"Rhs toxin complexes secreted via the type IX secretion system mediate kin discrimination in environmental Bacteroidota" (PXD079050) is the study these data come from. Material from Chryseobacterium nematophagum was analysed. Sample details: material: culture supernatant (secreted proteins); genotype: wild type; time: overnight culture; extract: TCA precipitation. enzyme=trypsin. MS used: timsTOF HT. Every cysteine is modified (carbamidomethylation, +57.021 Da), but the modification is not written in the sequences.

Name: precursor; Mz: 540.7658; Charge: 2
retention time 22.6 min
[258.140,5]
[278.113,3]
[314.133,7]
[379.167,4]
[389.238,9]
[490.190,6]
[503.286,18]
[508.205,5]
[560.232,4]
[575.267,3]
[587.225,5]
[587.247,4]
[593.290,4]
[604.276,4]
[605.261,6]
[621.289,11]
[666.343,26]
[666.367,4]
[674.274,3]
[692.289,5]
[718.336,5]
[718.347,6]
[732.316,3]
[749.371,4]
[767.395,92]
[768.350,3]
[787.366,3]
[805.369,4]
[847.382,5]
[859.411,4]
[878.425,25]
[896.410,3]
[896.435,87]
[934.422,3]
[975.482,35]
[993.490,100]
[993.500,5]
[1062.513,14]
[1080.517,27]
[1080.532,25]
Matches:
1. SPQ[Deamidated]TYNIEK 99%
Formula: C47H73N11O18
Monoisotopic mass: 1079.5135 Da
Precursor error: +3.3 ppm
Matched intensity: 80%
Bond coverage: 8 of 8
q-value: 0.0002
Order taken from the database: none
Fragment assignments:
[258.140,5] = y2-H2O
[278.113,3] = internal YN
[314.133,7] = b3
[379.167,4] = ?
[389.238,9] = y3
[490.190,6] = ?
[503.286,18] = y4
[508.205,5] = internal Q[Deamidated]TYN
[560.232,4] = b5-H2O
[575.267,3] = ?
[587.225,5] = ?
[587.247,4] = ?
[593.290,4] = ?
[604.276,4] = ?
[605.261,6] = ?
[621.289,11] = ?
[666.343,26] = y5
[666.367,4] = ?
[674.274,3] = b6-H2O
[692.289,5] = b6
[718.336,5] = internal PQ[Deamidated]TYNI
[718.347,6] = ?
[732.316,3] = ?
[749.371,4] = y6-H2O
[767.395,92] = y6
[768.350,3] = ?
[787.366,3] = b7-H2O
[805.369,4] = b7
[847.382,5] = ?
[859.411,4] = ?
[878.425,25] = y7-H2O
[896.410,3] = ?
[896.435,87] = y7
[934.422,3] = b8
[975.482,35] = y8-H2O
[993.490,100] = y8
[993.500,5] = ?
[1062.513,14] = ?
[1080.517,27] = p
[1080.532,25] = ?